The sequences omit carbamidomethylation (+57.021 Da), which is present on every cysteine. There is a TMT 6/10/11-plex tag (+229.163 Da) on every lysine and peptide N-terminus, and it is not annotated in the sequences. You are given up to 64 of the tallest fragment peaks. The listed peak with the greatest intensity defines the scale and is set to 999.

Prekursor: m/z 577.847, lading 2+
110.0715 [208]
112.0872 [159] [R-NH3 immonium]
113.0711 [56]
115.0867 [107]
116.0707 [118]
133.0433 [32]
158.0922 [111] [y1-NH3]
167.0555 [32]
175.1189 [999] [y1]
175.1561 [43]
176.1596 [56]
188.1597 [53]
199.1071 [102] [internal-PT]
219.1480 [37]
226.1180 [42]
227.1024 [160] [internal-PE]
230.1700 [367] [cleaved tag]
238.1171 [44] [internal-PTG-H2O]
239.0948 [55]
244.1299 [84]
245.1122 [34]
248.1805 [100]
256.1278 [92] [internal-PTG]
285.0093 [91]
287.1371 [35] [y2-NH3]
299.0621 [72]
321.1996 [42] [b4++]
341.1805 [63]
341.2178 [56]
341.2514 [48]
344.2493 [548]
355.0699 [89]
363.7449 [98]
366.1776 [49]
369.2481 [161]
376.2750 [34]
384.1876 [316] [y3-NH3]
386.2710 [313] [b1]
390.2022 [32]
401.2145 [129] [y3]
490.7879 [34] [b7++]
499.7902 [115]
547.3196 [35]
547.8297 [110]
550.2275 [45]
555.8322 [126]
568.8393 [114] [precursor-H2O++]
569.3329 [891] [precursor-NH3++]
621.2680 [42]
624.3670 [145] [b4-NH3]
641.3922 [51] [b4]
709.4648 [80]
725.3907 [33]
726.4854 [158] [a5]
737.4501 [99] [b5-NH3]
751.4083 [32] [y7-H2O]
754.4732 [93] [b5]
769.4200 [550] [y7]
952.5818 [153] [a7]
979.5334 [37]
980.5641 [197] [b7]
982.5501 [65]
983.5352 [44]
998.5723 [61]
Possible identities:
1) RPTGIPER (fairly high, 85%)
Cleavages seen: 4 of 7
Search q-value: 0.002
Order not fixed by the main ion series: P2-G4, P6-E7

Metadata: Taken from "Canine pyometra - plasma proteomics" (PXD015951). The sample was obtained from Canis lupus familiaris. Experimental condition: material: blood plasma. The sample was digested using trypsin. The instrument used was Q Exactive Plus.